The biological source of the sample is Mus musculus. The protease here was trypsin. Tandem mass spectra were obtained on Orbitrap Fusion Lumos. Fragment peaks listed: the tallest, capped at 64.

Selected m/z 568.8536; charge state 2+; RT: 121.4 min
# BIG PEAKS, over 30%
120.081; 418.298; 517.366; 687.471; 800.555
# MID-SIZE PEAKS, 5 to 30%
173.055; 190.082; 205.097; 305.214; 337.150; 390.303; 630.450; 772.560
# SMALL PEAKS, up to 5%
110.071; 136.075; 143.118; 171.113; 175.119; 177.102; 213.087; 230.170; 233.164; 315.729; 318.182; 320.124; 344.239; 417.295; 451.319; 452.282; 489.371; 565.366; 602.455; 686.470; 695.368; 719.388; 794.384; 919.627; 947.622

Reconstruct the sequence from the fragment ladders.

Since the precursor at m/z 568.8536 has charge 2+, its neutral mass is 1135.693 Da.

Reading the b ions from the N-terminus, with a proton (1.007) as the start:
b1 418.298: +417.291 = L/I with the terminal +304.21
b2 517.366: +99.068 = V
b3 630.450: +113.084 = L/I
b4 687.471: +57.021 = G
b5 800.555: +113.084 = L/I
b6 947.622: +147.067 = F
Step from the final b ion to the whole peptide (MH+ - H2O): 171.07 = a gap, perhaps G + N

These steps get as far as [TMTpro]-LVLGLF{171.07}, leaving the gaps open. L is written for L/I.

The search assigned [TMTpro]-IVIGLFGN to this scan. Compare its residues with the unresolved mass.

171.07: GN, 171.064 by calculation
Its calculated mass is 1135.693 Da, and the precursor gives 1135.693.

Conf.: 99%
Annotated peaks: F immonium 120.081, IG-28 internal 143.118, IG internal 171.113, y2-17 173.055, FG-28 internal 177.102, y2 190.082, FG internal 205.097, cleaved tag 305.214, GLF internal 318.182, y3-17 320.124, y3 337.150, a1 390.303, b1 418.298, a2 489.371, b2 517.366, a3 602.455, b3 630.450, b4 687.471, a5 772.560, b5 800.555, a6 919.627, b6 947.622